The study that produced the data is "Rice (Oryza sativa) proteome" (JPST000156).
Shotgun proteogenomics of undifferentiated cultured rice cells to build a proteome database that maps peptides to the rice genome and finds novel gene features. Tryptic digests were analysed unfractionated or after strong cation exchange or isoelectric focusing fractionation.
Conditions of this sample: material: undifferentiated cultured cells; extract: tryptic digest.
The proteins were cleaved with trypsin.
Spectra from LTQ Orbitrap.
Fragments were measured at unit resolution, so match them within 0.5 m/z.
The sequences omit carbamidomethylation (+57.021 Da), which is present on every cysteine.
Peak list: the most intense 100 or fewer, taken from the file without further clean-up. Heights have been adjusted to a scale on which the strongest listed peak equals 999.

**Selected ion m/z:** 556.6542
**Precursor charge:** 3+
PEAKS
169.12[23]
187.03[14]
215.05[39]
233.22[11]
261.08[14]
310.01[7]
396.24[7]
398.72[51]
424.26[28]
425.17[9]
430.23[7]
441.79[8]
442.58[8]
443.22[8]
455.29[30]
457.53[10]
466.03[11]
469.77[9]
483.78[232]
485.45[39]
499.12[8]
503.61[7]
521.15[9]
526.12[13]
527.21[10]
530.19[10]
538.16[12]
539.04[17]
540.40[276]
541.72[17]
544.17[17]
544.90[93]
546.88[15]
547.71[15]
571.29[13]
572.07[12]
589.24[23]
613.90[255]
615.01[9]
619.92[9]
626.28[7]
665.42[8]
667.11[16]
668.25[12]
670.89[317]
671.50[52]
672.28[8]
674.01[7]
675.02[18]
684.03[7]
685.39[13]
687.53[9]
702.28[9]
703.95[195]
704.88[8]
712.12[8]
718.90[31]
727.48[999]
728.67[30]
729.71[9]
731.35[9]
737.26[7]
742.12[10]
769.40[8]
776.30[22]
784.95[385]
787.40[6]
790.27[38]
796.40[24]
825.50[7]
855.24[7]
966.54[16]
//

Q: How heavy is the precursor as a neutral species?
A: Neutral mass: 1666.941 Da; formula: (m/z − 1.00728) × 3.

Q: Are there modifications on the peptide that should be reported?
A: No modification to report.

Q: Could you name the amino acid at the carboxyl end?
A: Lysine, symbol K.

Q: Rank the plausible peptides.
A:
* VDLNFLGLPLRPGEK, 99%

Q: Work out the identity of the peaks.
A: y13^2 at 727.48 | y14^2 at 784.95 | y12^2 at 670.89 | y10^2 at 540.40 | y11^2 at 613.90 | y9^2 at 483.78 | y7^2 at 398.72 | b2 at 215.05 | y8^2 at 455.29 | b4-H2O at 424.26 | y7 at 796.40 | b5 at 589.24 | b4-H2O+i at 425.17

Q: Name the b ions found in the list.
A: b2 and b5.

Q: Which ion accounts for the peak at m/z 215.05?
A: m/z 215.05: b2, the first 2 residues (VD), charge 1+.

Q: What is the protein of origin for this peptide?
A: Zinc finger CCCH domain-containing protein 65 (Os12g0278800, Q2QTY2), residues 275 to 289 (other genes whose proteins hold it: 2).

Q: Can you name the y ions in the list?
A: y7, y8, y9, y10, y11, y12, y13 and y14.